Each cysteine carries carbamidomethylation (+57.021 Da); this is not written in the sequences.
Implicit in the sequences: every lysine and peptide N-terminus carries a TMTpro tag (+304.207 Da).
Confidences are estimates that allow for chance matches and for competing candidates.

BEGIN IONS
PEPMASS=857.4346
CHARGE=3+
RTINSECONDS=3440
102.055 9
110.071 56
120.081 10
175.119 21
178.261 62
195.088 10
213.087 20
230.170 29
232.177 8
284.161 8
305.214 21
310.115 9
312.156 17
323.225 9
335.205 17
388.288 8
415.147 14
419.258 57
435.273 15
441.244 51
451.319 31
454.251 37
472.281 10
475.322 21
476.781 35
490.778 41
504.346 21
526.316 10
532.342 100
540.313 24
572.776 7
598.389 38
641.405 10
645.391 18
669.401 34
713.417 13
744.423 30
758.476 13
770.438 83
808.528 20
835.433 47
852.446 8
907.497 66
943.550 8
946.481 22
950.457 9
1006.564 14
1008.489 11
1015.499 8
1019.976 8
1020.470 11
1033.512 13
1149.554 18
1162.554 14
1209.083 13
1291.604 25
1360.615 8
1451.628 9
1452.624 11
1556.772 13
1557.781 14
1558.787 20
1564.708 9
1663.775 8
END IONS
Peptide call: NLPDSDSEECLVHGDFK
Match confidence: strong
Modifications: only the fixed ones
Mass error: +7.9 ppm
Bonds covered: 14 of 16
Precursor neutral mass: 2569.282 Da
Marked peaks: Imm-E at 102.055, Imm-H at 110.071, Imm-F at 120.081, int HG at 195.088, int PD at 213.087, whole tag at 305.214, int HGD at 310.115, int PDSD at 415.147, b1 at 419.258, y1 at 451.319, y5++ at 454.251, a2 at 504.346, b2 at 532.342, y2 at 598.389, y3 at 713.417, b4 at 744.423, y4 at 770.438, y5 at 907.497, b6 at 946.481, y6 at 1006.564, b7-H2O at 1015.499, y15++ at 1019.976, y15++ 13C at 1020.470, b7 at 1033.512, b8 at 1162.554, b9 at 1291.604, b10 at 1451.628, b10 13C at 1452.624, b11 at 1564.708, b12 at 1663.775

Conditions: organism=Mus musculus. The sample: material: heart. Proteins were cut into peptides with trypsin. Measured on Orbitrap Fusion Lumos (HCD).